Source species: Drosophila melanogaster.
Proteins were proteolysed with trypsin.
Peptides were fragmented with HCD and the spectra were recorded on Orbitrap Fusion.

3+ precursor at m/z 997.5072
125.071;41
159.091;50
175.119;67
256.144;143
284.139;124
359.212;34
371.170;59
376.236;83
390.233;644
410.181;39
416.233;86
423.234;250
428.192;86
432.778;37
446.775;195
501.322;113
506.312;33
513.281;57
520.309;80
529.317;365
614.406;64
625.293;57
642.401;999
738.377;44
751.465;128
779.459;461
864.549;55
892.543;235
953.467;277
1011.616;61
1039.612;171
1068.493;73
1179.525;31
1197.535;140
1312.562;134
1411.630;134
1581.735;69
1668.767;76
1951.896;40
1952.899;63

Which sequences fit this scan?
{"[TMT6plex]-EGILHLFPWSGIVDEDSQLSDTFR": 0.99}

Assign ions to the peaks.
| m/z | ion |
|---|---|
| 159.091 | W immonium |
| 175.119 | y1+ |
| 256.144 | internal PW-CO |
| 284.139 | internal PW |
| 359.212 | b1+ |
| 371.170 | internal PWS |
| 390.233 | b5++ |
| 416.233 | b2+ |
| 423.234 | y3+ |
| 428.192 | internal PWSG |
| 446.775 | b6++ |
| 501.322 | a3+ |
| 520.309 | b7++ |
| 529.317 | b3+ |
| 614.406 | a4+ |
| 625.293 | y5+ |
| 642.401 | b4+ |
| 738.377 | y6+ |
| 751.465 | a5+ |
| 779.459 | b5+ |
| 864.549 | a6+ |
| 892.543 | b6+ |
| 953.467 | y8+ |
| 1011.616 | a7+ |
| 1039.612 | b7+ |
| 1068.493 | y9+ |
| 1179.525 | y10-H2O+ |
| 1197.535 | y10+ |
| 1312.562 | y11+ |
| 1411.630 | y12+ |
| 1581.735 | y14+ |
| 1668.767 | y15+ |
| 1951.896 | y17+ |
| 1952.899 | y17+ 13C |

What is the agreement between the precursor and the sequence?
m/z calculated: 997.5081. Resulting error: -0.9 ppm.

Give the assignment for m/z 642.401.
It is b4+ at m/z 642.401: the first 4 residues (EGIL), charge 1+.

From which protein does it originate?
Proline dehydrogenase 1, mitochondrial (slgA, Q04499), residues 377 to 400.

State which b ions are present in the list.
b1, b2, b3, b4, b5, b6 and b7.